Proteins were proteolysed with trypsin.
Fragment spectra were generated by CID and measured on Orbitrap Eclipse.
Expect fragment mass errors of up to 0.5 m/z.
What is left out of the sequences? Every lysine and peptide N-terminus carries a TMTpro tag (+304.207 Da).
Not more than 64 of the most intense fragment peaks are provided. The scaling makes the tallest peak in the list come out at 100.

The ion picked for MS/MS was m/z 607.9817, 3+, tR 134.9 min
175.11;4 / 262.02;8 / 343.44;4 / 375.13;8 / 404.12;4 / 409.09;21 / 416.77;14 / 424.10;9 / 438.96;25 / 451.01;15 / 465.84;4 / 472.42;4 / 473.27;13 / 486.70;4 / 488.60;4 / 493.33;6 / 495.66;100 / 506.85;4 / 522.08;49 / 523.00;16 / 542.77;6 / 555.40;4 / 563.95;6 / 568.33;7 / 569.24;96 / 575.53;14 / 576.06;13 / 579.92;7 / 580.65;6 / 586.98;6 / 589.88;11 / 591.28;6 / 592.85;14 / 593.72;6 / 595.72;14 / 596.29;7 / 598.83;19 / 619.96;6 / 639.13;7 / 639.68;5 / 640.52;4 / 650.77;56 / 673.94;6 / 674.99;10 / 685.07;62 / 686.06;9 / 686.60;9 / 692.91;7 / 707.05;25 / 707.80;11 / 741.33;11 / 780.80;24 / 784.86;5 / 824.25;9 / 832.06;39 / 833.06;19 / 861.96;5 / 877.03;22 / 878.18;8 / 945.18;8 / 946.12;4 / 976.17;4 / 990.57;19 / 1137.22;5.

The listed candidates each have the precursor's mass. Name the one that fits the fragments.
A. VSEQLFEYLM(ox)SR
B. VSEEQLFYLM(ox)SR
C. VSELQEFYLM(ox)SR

The answer is B, VSEEQLFYLM(ox)SR.

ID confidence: 0.99
Explained peaks:
y1: 175.11
y2: 262.02
b1: 404.12
y3: 409.09
y6²⁺: 416.77
y7²⁺: 473.27
b6-H2O²⁺: 486.70
b6²⁺: 495.66
y4: 522.08
y4 isotope: 523.00
b7²⁺: 569.24
y9-H2O²⁺: 592.85
b3: 619.96
b8²⁺: 650.77
y5: 685.07
y5 isotope: 686.06
b9²⁺: 707.05
b10²⁺: 780.80
b11²⁺: 824.25
y6: 832.06
y6 isotope: 833.06
b5: 877.03
b5 isotope: 878.18
y7: 945.18
y7 isotope: 946.12
b6: 990.57
b7: 1137.22